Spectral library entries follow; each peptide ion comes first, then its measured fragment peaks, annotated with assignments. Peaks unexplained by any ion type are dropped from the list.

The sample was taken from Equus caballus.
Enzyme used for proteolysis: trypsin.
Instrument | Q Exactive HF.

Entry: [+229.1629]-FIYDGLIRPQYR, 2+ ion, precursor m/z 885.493
112.087	8	imm(R-NH3)
136.076	10	imm(Y)
175.119	31	y1+
226.118	15	internal PQ
230.170	100	cleaved tag
349.243	30	a1+
377.238	69	b1+
440.298	5	internal GLIR
462.327	11	a2+
490.322	35	b2+
501.795	44	y8++
546.266	12	y4-NH3+
563.293	36	y4+
604.357	7	b8++
653.385	13	b3+
702.368	5	y5-NH3+
768.412	77	b4+
798.445	5	b11++
798.944	6	b11++ M+1
825.434	13	b5+
876.493	18	parent-H2O++
876.987	65	parent-NH3++
910.522	6	a6+
938.518	17	b6+
985.558	29	y8-NH3+
1002.584	37	y8+
1051.601	8	b7+
1100.585	6	y9-NH3+
1190.677	6	b8-NH3+
1263.652	10	y10-NH3+
1376.738	7	y11-NH3+
Assignment confidence: 99%

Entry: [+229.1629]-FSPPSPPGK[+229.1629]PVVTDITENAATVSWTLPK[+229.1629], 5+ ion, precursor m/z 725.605
120.081	6	imm(F)
159.092	17	imm(W)
169.134	3	internal PV-CO
186.087	3	internal NA
197.128	3	internal PV
201.123	3	internal VT
230.170	19	cleaved tag
231.097	2	internal TE
237.168	13	y2++
274.118	2	internal SW
345.141	2	internal TEN
376.275	24	y1+
377.238	8	b1+
446.260	2	b2-H2O+
464.270	20	b2+
473.328	100	y2+
512.339	3	internal PGK[+229.1629]
586.412	9	y3+
609.392	3	internal PPGK[+229.1629]
677.400	13	b9++
687.460	10	y4+
717.412	5	b10-NH3++
727.396	8	b5-H2O+
745.408	28	b5+
775.459	5	b11++
824.999	6	b12++
873.538	3	y5+
875.519	3	b13++
933.031	17	b14++
960.572	5	y6+
989.578	6	b15++
1040.098	3	b16++
1104.618	3	b17++
1161.632	2	b18++
Assignment confidence: 99%

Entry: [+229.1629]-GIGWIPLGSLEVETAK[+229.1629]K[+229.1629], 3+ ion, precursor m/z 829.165
159.092	8	imm(W)
183.149	12	internal IP-CO
211.144	7	internal IP
230.170	85	cleaved tag
244.108	7	internal GW
268.165	13	internal PLG
287.191	17	b1+
355.197	11	internal PLGS
372.280	16	a2+
376.275	36	y1+
400.275	19	b2+
402.789	5	y3++
453.312	14	y4++
457.297	27	b3+
517.834	7	y5++
567.368	13	y6++
597.323	9	internal PLGSLE
615.381	33	a4+
631.890	6	y7++
643.376	82	b4+
728.465	20	a5+
733.533	12	y2+
756.460	100	b5+
760.458	10	y10++
804.570	11	y3+
816.998	4	y11++
823.168	7	parent-H2O+++
856.520	4	y12-H2O++
865.526	46	y12++
905.618	17	y4+
922.067	5	y13++
966.598	7	b7+
1034.660	22	y5+
1110.651	7	b9+
1133.729	16	y6+
1262.772	12	y7+
1352.777	5	b11+
1375.860	4	y8+
1519.908	7	y10+
1730.046	19	y12+
Assignment confidence: 99%

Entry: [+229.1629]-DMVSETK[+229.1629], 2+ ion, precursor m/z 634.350
230.170	100	cleaved tag
345.197	45	b1+
376.276	34	y1+
448.243	17	a2+
476.237	34	b2+
477.324	24	y2+
547.311	10	a3+
575.307	29	b3+
606.367	9	y3+
662.339	14	b4+
693.399	31	y4+
763.385	6	a5+
791.380	17	b5+
792.466	16	y5+
892.430	7	b6+
923.508	17	y6+
Assignment confidence: 99%

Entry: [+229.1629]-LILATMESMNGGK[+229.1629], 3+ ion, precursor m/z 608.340
191.085	15	internal SM-CO
205.100	12	internal TM-CO
219.080	6	internal SM
230.170	61	cleaved tag
233.095	12	internal TM
246.090	6	internal MN
261.090	13	internal ME
315.259	11	a1+
343.254	34	b1+
376.276	63	y1+
428.343	6	a2+
433.297	32	y2+
456.338	52	b2+
490.318	100	y3+
569.422	65	b3+
587.335	36	y4-NH3+
604.361	85	y4+
640.459	77	b4+
713.511	5	a5+
718.375	10	y5-NH3+
723.497	58	b5-H2O+
735.403	17	y5+
741.507	96	b5+
805.407	10	y6-NH3+
822.434	14	y6+
854.540	12	b6-H2O+
872.548	19	b6+
934.450	6	y7-NH3+
1001.590	14	b7+
1070.611	18	b8-H2O+
1088.623	6	b8+
Assignment confidence: 99%